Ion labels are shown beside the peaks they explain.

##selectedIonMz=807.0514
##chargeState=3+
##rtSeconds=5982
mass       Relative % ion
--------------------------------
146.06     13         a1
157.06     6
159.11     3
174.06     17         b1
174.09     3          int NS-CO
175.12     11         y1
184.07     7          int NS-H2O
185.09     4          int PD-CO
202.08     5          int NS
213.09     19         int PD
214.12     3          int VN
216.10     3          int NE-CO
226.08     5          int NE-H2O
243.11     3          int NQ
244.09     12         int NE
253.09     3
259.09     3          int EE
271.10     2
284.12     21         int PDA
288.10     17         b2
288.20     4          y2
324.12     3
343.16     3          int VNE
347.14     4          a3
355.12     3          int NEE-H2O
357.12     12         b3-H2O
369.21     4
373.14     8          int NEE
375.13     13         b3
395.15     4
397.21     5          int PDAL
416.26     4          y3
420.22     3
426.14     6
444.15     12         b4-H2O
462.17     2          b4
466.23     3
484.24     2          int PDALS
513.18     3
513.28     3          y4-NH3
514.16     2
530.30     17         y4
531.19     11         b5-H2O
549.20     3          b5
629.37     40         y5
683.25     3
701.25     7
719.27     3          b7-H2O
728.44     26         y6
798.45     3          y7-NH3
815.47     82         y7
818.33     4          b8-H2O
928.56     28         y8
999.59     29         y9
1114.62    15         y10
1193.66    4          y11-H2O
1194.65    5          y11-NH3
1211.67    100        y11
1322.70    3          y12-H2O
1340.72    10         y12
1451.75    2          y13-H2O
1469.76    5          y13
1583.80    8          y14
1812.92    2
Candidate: (ac)-MNSSSSTVNEEPDALSVVNQLR
Estimated confidence: 0.99
Mods: acetylation on the N-terminus; Monoisotopic mass: 2418.1333 Da; Share of listed intensity explained: 92%; Protein: Armadillo repeat-containing protein 1 (Armc1, A0A9K3Y717); Organism: Rattus norvegicus; Precursor neutral mass: 2418.132 Da

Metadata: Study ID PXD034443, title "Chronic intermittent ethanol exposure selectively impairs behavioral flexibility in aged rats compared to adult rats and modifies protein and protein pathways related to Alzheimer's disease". Material from Rattus norvegicus was analysed. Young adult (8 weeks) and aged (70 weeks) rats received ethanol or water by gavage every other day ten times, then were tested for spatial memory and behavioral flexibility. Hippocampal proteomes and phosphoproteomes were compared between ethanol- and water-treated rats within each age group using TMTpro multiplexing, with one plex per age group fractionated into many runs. Experimental condition: material: hippocampus; time: young adult (8 weeks old at start); tmt mix: ethanol gavage and water gavage rats; fraction: 9. Proteolysis: trypsin. Note that the instrument was Q Exactive HF.